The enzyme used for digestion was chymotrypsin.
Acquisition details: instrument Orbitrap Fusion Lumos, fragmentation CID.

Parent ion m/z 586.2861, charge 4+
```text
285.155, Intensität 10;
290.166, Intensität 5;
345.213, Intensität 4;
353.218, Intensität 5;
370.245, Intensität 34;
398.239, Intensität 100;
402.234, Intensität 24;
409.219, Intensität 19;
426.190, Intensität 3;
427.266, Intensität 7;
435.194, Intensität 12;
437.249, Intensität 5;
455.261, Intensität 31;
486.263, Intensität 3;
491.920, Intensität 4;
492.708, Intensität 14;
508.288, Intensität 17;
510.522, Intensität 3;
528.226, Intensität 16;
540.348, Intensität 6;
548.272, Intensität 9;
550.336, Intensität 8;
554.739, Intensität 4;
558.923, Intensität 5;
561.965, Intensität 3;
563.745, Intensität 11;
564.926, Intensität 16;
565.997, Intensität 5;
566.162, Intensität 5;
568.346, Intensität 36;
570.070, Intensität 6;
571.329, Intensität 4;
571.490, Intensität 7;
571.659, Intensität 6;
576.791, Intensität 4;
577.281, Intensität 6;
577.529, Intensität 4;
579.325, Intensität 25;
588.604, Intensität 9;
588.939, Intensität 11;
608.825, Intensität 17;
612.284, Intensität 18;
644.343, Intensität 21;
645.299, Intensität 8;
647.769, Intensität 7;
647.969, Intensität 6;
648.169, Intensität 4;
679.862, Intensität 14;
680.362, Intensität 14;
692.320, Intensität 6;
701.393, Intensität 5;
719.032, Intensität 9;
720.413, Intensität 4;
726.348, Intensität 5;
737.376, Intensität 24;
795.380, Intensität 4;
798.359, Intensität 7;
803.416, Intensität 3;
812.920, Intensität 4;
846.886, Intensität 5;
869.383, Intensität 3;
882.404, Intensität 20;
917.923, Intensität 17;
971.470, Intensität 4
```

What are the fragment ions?
  409.219 y3 +SRF
  508.288 y4 +V
  579.325 y5 +A
  290.166 y5^2
  608.825 y11^2
  644.343 y12^2 +A
  679.862 y13^2 +A
  737.376 y14^2 +D
  491.920 y14^3
  561.965 y16^3 +PL
  869.383 b8
  435.194 b8^2
  492.708 b9^2 +D
  528.226 b10^2 +A
  563.745 b11^2 +A
  692.320 b13^2 +TR
  798.359 b15^2 +PD
  846.886 b16^2 +P
  564.926 b16^3
  882.404 b17^2 +A
  588.604 b17^3
  917.923 b18^2 +A
  612.284 b18^3
  726.348 b21^3 +VSR
  426.190 b8-18^2
  554.739 b11-18^2
  588.939 b17^3 isotope
  680.362 y13^2 isotope

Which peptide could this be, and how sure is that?
TAHM(ox)DSPLDAATRPDPAAVSRF
Certainty: 0.99
Competing matches: none

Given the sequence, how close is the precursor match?
Calculated m/z: 586.2853; error: +1.4 ppm.